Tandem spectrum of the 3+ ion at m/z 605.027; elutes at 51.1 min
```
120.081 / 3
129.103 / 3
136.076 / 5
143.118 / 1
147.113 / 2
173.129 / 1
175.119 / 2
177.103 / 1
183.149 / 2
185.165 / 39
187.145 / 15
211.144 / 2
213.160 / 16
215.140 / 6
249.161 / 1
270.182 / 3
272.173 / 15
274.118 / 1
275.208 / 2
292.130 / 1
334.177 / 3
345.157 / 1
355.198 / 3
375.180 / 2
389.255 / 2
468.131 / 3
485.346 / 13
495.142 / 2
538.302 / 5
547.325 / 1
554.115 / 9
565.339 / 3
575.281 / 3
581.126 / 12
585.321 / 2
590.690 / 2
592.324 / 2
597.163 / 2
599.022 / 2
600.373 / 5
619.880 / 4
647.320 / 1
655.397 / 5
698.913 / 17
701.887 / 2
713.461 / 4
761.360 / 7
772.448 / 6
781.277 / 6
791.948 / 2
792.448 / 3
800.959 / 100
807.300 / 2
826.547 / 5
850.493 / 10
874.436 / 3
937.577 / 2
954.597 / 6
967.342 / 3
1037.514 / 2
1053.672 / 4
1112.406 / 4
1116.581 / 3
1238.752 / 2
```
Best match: LVGFSAGQVQLIDPIKK (prob. 0.99)
Chemical formula: C84H141N21O23 | Theoretical neutral mass: 1812.0509 Da | Bond coverage: 14 of 16 | Protein: WD repeat-containing protein 20 (WDR20, Q8TBZ3) | Observed mass: 1812.059 Da | Residues the ladder does not order: G7-Q8, P14-I15
Annotated peaks: 800.959 y15^2 | 185.165 a2 | 698.913 y13^2 | 213.160 b2 | 485.346 y4 | 850.493 y16^2 | 772.448 y14^2 | 954.597 y8 | 826.547 y7 | 600.373 y5 | 655.397 y12^2 | 1053.672 y9 | 713.461 y6 | 619.880 y11^2 | 129.103 y1-H2O | 792.448 y15-NH3^2 | 120.081 imm. F | 270.182 b3 | 147.113 y1 | 937.577 y8-NH3 | 275.208 y2 | 1238.752 y11 | 183.149 internal-PI-CO | 791.948 y15-H2O^2 | 599.022 precursor-H2O^3 | 211.144 internal-PI | 274.118 internal-GFS-H2O | 292.130 internal-GFS

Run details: Material from Homo sapiens was analysed. The peptide ions were fragmented by HCD.